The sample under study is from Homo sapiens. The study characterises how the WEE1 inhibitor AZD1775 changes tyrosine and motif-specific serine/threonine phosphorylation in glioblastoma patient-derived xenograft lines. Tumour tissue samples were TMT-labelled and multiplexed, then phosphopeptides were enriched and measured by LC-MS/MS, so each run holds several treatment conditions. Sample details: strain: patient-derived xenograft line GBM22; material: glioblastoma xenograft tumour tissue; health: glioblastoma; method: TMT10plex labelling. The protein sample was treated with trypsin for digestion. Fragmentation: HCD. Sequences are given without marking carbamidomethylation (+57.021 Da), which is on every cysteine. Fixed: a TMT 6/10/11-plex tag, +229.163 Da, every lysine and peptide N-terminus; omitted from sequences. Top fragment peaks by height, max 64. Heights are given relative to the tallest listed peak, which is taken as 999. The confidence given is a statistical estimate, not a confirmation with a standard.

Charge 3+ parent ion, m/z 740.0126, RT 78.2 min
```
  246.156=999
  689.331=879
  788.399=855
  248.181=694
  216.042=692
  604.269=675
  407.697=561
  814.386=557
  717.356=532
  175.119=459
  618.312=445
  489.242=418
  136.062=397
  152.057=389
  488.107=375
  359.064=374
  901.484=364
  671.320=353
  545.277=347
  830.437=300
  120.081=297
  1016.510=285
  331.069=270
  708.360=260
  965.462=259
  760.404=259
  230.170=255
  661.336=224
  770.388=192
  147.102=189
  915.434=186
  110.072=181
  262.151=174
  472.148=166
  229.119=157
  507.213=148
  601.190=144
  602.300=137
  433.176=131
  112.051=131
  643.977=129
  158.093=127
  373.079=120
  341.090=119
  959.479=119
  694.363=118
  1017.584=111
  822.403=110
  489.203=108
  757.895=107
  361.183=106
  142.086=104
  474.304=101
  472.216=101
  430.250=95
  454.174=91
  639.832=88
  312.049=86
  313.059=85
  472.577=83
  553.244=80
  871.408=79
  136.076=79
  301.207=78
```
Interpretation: AEDGSVIDY(ph)ELIDQDAR 0.99
Modified residues: phosphorylation on Y9; Precursor mass error: +5.3 ppm; Share of listed intensity explained: 61%; Backbone bonds with an ion: 16 of 16; From protein: Annexin A2 (ANXA2, P07355); Position in protein: 180-196; Protein's organism: Homo sapiens; Precursor neutral mass: 2217.016 Da; Stretches of unproven order: none
Ion assignments: 246.156 (y2), 689.331 (b5), 788.399 (b6), 216.042 (Y(ph) immonium), 604.269 (y5), 717.356 (y6), 175.119 (y1), 489.242 (y4), 488.107 (DY(ph)E internal), 359.064 (DY(ph) internal), 901.484 (b7), 671.320 (b5-H2O), 545.277 (b3), 830.437 (y7), 1016.510 (b8), 331.069 (DY(ph)-CO internal), 760.404 (a6), 230.170 (intact tag), 661.336 (a5), 770.388 (b6-H2O), 472.148 (IDY(ph) internal), 229.119 (ID internal), 601.190 (IDY(ph)E internal), 602.300 (b4), 158.093 (y1-NH3), 373.079 (Y(ph)E internal), 959.479 (y8), 361.183 (y3), 472.216 (y4-NH3), 430.250 (b2), 136.076 (Y immonium), 301.207 (b1)